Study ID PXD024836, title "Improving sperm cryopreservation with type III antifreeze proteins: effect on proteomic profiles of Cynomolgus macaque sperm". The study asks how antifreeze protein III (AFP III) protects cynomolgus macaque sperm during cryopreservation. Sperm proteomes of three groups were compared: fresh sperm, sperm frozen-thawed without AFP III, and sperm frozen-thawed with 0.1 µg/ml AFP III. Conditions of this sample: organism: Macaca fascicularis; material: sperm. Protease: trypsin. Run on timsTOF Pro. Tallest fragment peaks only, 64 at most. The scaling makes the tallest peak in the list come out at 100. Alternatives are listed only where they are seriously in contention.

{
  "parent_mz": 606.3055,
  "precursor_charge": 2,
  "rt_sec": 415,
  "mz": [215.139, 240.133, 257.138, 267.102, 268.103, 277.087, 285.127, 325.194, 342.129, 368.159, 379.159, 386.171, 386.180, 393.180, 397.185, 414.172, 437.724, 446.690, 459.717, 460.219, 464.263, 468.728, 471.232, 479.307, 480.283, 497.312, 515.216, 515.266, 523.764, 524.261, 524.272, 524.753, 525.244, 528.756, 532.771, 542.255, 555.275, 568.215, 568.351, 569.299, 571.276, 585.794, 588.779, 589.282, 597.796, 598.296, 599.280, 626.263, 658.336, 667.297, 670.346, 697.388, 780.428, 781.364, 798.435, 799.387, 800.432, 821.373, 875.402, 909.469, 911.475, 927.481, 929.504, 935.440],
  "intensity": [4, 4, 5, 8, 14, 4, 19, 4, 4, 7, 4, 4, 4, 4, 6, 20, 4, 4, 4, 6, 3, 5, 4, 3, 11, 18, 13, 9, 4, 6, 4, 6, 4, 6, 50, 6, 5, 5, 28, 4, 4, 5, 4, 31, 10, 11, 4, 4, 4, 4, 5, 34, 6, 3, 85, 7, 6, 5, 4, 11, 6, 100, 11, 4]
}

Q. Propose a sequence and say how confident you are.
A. FHETEAPRPK - 99%

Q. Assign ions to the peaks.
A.
mz,ion
497.312,y4
568.351,y5
697.388,y6
798.435,y7
927.481,y8
532.771,y9 2+
285.127,b2
414.172,b3
515.216,b4
480.283,y4-NH3
780.428,y7-H2O
909.469,y8-H2O
523.764,y9-H2O 2+
524.261,y9-NH3 2+
257.138,a2
386.180,a3
597.796,prec-NH3 2+
325.194,internal APR
598.296,prec-NH3 2+ isotope